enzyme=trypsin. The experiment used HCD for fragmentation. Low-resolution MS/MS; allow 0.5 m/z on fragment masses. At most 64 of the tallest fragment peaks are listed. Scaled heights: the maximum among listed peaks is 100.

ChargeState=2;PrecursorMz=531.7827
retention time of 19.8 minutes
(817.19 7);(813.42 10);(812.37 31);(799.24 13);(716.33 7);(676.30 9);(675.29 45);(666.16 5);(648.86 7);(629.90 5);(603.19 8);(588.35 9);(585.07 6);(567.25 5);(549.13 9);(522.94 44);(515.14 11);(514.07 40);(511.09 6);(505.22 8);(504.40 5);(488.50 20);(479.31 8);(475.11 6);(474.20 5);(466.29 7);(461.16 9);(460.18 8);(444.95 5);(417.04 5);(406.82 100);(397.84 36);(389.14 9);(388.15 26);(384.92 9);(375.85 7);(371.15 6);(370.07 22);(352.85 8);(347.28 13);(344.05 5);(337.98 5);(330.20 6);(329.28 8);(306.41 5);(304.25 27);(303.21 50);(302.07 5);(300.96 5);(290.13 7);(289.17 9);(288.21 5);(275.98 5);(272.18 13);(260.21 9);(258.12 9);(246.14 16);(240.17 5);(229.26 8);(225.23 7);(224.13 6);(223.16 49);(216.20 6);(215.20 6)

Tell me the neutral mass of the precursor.
That works out to 1061.551 Da: (m/z − 1.00728) × 2.

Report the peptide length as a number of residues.
Its length is 9 residues.

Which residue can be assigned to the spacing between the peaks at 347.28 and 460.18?
The residue mass of leucine or isoleucine (L/I) is 113.08, which matches the gap of 112.90.

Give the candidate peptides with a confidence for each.
SYHSQLTVK
Confidence: 99%

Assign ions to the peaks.
mz,ion
223.16,a2
229.26,y2-NH3 or b4-H2O 2+
246.14,y2
347.28,y3
370.07,b3-H2O
371.15,b3-H2O iso1
388.15,b3
389.14,b3 iso1
406.82,y7 2+
460.18,y4
475.11,b4
488.50,y8 2+
522.94,precursor-H2O 2+
588.35,y5
603.19,b5
675.29,y6
676.30,y6 iso1
716.33,b6
799.24,b7-H2O
812.37,y7
813.42,y7 iso1

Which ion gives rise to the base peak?
What appears at m/z 406.82 is y7 2+, namely the last 7 residues (HSQLTVK), charge 2+.

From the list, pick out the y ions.
y2, y3, y4, y5, y6, y7 and y8.

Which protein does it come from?
Uncharacterized ABC transporter ATP-binding protein YurJ (yurJ, O32151), residues 12 to 20.

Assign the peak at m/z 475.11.
m/z 475.11 is identified as b4, representing the first 4 residues (SYHS), charge 1+.